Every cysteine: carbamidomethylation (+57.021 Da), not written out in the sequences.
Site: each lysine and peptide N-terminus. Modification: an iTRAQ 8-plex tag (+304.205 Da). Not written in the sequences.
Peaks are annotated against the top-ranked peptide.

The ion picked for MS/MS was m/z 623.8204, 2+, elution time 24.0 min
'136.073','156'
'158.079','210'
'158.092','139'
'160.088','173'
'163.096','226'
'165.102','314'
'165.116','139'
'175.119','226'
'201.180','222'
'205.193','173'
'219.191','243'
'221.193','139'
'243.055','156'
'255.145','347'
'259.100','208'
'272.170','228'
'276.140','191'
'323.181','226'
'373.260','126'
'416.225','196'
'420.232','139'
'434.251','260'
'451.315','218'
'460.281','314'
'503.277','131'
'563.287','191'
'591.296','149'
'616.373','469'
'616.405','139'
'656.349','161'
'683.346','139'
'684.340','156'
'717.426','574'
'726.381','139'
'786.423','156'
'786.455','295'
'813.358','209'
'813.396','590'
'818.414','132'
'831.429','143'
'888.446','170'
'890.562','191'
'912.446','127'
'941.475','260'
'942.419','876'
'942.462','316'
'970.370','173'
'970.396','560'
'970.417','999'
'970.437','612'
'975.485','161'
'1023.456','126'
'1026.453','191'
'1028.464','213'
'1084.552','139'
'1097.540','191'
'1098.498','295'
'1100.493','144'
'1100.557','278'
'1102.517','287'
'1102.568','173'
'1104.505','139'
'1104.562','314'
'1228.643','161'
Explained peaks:
136.07 → immonium Y
158.09 → y1-NH3+
175.12 → y1+
255.15 → y2-NH3+
272.17 → y2+
416.23 → y4+
434.25 → b1+
503.28 → b2-H2O+
563.29 → y5+
656.35 → a3+
684.34 → b3+
813.40 → y7+
831.43 → b4+
888.45 → b5+
975.49 → b6+
First choice: ESYFGSPR, 99%
Calculated monoisotopic mass: 1245.6297 Da
Backbone bonds with an ion: 6 of 7
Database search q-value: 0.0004
Observed mass: 1245.626 Da

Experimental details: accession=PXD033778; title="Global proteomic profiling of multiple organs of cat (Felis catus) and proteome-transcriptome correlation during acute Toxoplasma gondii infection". The biological material was derived from Felis catus. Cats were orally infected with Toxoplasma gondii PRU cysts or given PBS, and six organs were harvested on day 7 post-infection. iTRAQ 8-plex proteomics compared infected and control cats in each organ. Sample conditions: time: 7 days post-infection. Peptides were produced with trypsin as the protease. MS/MS acquired on TripleTOF 5600.